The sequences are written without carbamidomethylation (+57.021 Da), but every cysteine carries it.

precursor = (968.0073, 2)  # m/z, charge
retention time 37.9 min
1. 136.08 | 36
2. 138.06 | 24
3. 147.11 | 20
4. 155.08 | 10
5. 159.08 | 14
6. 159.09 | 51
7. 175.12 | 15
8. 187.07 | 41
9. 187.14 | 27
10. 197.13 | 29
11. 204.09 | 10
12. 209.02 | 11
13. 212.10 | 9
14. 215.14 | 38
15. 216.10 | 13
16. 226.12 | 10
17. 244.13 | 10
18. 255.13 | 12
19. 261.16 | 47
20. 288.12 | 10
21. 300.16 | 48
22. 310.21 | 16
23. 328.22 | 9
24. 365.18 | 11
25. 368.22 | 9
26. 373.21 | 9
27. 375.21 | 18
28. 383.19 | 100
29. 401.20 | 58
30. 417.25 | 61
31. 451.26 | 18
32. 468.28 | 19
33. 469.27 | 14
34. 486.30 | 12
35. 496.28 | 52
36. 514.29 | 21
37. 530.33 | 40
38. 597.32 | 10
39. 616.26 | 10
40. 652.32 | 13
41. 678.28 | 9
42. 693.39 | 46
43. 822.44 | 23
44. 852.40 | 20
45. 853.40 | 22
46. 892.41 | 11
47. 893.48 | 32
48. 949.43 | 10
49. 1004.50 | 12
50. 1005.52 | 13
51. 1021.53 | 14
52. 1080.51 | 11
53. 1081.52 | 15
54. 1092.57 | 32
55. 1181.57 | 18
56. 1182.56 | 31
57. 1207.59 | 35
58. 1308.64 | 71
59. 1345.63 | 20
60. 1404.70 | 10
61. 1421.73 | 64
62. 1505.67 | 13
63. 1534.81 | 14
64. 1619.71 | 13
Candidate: GELTILTDAQAEYLGVNK - confident, 99%
Modifications: none
Molecular formula: C85H139N21O30
Monoisotopic mass: 1933.9997 Da
Mass error: +0.2 ppm
Matched intensity: 67%
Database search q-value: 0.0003
Protein match: Adenosylhomocysteinase (M513_01073, A0A085MXD7)
Order not shown by the fragments: G1-E2, G15-V16
Fragment annotation:
m/z 136.08: immonium Y
m/z 147.11: y1
m/z 159.08: a2
m/z 187.07: b2
m/z 187.14: internal-LT-CO
m/z 197.13: internal-LT-H2O
m/z 215.14: internal-LT
m/z 244.13: y2-NH3
m/z 261.16: y2
m/z 288.12: internal-TDA
m/z 300.16: b3
m/z 310.21: internal-LTI-H2O
m/z 328.22: internal-LTI
m/z 373.21: a4
m/z 383.19: b4-H2O
m/z 401.20: b4
m/z 417.25: y4
m/z 496.28: b5-H2O
m/z 514.29: b5
m/z 530.33: y5
m/z 693.39: y6
m/z 822.44: y7
m/z 893.48: y8
m/z 1004.50: y9-NH3
m/z 1021.53: y9
m/z 1092.57: y10
m/z 1207.59: y11
m/z 1308.64: y12
m/z 1404.70: y13-NH3
m/z 1421.73: y13
m/z 1534.81: y14

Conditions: The biological material was derived from Trichuris suis. The proteins underwent trypsin digestion. The mass spectrometer was Q Exactive.